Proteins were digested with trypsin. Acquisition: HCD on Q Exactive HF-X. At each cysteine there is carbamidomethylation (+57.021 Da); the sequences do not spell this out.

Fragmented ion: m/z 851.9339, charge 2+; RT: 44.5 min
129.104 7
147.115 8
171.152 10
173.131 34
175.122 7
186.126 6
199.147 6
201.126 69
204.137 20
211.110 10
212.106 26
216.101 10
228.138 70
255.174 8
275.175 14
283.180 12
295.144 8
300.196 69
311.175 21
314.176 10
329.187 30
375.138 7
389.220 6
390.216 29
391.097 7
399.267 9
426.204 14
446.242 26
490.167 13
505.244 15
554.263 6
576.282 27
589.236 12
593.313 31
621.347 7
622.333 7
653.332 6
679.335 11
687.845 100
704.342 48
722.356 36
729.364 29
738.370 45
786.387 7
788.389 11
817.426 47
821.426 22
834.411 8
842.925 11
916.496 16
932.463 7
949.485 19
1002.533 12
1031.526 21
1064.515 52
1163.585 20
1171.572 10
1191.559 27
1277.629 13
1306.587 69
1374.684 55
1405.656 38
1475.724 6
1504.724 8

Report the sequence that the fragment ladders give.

Precursor m/z 851.9339 at 2+ works out to 1701.853 Da neutral mass.

Reading the y ions from the C-terminus, with water plus a proton (19.018) as the start:
y1 147.115: +128.097 = K
y2 204.137: +57.022 = G
y3 275.175: +71.038 = A
y4 389.220: +114.045 = N
y5 446.242: +57.022 = G
y6 593.313: +147.071 = F
y7 722.356: +129.043 = E
y8 821.426: +99.070 = V
y9 949.485: +128.059 = Q
y10 1064.515: +115.030 = D
y11 1163.585: +99.070 = V
y12 1277.629: +114.044 = N
y13 1374.684: +97.055 = P
y14 1475.724: +101.040 = T
Remaining mass between the last y ion and MH+: 227.14 = a gap (could be A + R, or L/I + N, or Q + V, in either order)

The b-ion series, read from the N-terminus, with a start of 1.007 (one proton):
b2 228.138: +227.131 = a gap (could be A + R, or L/I + N, or Q + V, in either order)
b3 329.187: +101.049 = T

The steps fix {227.131}TPNVDQVEFGNAGK, where a mass stands for residues that they leave open.

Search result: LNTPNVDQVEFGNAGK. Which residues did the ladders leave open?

Gap 227.131 -> LN (227.127)
The whole peptide comes to 1701.832 Da, against 1701.853 measured.

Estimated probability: 99%
Ions assigned: 129.104 y1-H2O, 147.115 y1, 186.126 y2-H2O, 204.137 y2, 211.110 b2-NH3, 212.106 int(PN), 216.101 int(NT), 228.138 b2, 275.175 y3, 311.175 b3-H2O, 329.187 b3, 389.220 y4, 426.204 int(PNVD), 446.242 y5, 554.263 int(PNVDQ), 576.282 y6-NH3, 593.313 y6, 621.347 b6-H2O, 622.333 b6-NH3, 653.332 int(PNVDQV), 679.335 y13-NH3++, 687.845 y13++, 704.342 y7-H2O, 722.356 y7, 729.364 y14-H2O++, 738.370 y14++, 786.387 y15-H2O++, 821.426 y8, 842.925 precursor-H2O++, 932.463 y9-NH3, 949.485 y9, 1064.515 y10, 1163.585 y11, 1277.629 y12, 1374.684 y13, 1475.724 y14
Likely co-fragmented peptide: SIVVDCDVIQADGGTR, 2+, precursor 852.92. Ions: 175.122 y1, 201.126 b2, 300.196 b3, 390.216 y4, 399.267 b4, 505.244 y5, 817.426 y8, 916.496 y9, 1031.526 y10, 1191.559 y11, 1306.587 y12, 1405.656 y13, 1504.724 y14